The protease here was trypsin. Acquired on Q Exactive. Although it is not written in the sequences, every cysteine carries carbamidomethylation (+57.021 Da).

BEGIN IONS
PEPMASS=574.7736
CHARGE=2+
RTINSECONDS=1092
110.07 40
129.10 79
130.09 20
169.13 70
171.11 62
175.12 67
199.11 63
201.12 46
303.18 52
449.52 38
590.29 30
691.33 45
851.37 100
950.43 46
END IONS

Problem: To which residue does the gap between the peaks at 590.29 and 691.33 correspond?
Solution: The gap comes to 101.04. The residue that fits is threonine (T), residue mass 101.05.

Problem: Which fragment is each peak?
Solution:
- 175.12: y1 +R
- 303.18: y2 +Q
- 590.29: y5 +SAE
- 691.33: y6 +T
- 851.37: y7 +C
- 950.43: y8 +V
- 199.11: b2 +TP
- 171.11: a2

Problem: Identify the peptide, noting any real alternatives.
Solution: TPVCTSAEQR
Match probability: 99%